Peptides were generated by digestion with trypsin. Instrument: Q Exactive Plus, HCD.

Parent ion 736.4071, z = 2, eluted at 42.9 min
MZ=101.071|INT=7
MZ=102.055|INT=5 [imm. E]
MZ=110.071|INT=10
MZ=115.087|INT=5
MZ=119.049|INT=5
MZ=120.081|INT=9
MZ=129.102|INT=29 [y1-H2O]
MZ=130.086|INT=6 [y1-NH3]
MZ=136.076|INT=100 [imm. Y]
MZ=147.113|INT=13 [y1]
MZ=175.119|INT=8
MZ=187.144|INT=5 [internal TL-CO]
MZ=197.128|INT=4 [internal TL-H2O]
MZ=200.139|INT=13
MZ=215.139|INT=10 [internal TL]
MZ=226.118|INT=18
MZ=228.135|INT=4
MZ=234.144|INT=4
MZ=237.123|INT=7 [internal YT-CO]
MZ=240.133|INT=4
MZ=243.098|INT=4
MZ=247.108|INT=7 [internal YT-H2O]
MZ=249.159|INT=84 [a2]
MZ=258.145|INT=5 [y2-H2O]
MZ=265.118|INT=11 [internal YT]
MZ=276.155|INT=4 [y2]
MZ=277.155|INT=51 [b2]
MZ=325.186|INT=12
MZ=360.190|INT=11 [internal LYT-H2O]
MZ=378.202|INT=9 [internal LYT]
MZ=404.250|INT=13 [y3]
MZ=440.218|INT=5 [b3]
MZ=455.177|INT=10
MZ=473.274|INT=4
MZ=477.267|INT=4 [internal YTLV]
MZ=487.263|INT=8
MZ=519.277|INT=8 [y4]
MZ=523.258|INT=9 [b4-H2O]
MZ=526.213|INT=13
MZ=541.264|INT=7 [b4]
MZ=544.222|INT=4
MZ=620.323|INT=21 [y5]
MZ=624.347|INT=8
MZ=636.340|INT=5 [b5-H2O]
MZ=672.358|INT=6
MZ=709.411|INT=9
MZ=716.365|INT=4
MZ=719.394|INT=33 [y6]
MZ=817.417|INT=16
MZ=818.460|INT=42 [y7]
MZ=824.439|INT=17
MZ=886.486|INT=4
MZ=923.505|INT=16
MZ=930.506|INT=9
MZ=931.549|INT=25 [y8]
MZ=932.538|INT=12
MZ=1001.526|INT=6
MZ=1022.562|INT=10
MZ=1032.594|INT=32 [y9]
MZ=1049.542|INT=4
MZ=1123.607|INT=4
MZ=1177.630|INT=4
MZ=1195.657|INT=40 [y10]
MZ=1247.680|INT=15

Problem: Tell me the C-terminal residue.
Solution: K, lysine.

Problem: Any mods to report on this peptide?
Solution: Negative.

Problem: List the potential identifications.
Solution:
#1 YLYTLVVTDKEK (99%)

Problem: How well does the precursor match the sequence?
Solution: The computed m/z is 736.4058; the error is therefore +1.8 ppm.

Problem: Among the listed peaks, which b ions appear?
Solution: b2, b3 and b4.